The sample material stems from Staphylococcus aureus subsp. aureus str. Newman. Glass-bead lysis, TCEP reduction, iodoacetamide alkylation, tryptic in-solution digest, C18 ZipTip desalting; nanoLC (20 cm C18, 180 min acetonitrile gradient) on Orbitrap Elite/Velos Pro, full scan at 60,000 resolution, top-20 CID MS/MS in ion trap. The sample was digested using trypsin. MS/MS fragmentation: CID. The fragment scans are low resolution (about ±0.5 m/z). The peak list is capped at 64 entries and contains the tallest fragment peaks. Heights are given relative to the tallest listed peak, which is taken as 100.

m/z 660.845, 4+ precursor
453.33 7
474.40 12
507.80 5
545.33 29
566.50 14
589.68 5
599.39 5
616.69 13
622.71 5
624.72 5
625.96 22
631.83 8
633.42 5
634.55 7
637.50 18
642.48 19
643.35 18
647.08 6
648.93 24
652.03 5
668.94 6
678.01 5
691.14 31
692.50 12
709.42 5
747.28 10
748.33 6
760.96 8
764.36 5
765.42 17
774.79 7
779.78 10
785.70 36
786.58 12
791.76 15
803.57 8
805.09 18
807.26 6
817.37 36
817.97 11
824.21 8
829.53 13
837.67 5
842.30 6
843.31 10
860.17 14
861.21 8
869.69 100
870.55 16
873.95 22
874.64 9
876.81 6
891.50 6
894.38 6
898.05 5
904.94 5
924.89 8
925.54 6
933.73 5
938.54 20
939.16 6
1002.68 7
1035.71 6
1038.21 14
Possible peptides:
* LGFEEGHSYSHYLLIEQAINALK[Label:13C(6)15N(2)] (99%)
Modifications: a heavy SILAC label on K23 | Monoisotopic mass: 2639.3475 Da | Matched intensity: 23% | From protein: Uncharacterized protein (NWMN_1606, A0A0H3KH13) | Position in protein: 193-215 | Protein's organism: Staphylococcus aureus | Precursor neutral mass: 2639.351 Da | Order taken from the database: G2-G6, H7-L13, N20-K23
Peak assignments: 453.33 (y4+), 566.50 (y5+), 633.42 (b6+), 637.50 (y6+), 760.96 (b13++), 765.42 (y7+), 817.37 (b14++), 829.53 (a8+ or b22+++), 843.31 (y22+++), 873.95 (b15++), 938.54 (b16++), 1038.21 (b18++)